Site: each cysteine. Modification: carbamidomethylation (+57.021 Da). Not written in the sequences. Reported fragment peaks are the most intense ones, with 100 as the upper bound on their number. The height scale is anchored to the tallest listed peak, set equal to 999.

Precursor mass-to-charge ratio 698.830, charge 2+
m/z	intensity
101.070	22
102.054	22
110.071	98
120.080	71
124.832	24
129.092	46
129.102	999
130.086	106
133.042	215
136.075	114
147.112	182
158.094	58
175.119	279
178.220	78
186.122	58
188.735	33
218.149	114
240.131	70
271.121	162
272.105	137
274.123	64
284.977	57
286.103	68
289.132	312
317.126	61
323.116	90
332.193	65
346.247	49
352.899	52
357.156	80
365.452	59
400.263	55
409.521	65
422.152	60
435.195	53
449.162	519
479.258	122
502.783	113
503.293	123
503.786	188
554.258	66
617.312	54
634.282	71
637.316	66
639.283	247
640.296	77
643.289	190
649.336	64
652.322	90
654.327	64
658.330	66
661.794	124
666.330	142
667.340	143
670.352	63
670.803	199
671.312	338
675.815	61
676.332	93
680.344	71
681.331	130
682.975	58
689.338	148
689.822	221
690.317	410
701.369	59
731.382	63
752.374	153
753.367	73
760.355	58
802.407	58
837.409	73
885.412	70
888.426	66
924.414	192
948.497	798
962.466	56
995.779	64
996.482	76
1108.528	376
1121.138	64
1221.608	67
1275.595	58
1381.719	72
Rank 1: CKCPVICFNAK
Confidence: 99%
Mods: only the fixed ones
Explained intensity: 49%
Order taken from the database: C1-K2, P4-V5
Peak identities: 120.080 Imm-F, 129.102 y1-H2O, 130.086 y1-NH3, 133.042 a1, 147.112 y1, 218.149 y2, 271.121 b2-H2O, 272.105 b2-NH3, 289.132 b2, 332.193 y3, 357.156 CPV internal, 449.162 b3, 479.258 y4, 617.312 PVICF internal, 639.283 y5, 689.822 p-H2O++, 690.317 p-NH3++, 752.374 y6, 948.497 y8, 1108.528 y9

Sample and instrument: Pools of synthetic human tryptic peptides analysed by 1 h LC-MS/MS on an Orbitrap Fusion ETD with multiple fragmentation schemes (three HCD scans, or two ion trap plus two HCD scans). Conditions of this sample: run type: standard. Ions fragmented via HCD. Material: synthetic peptides.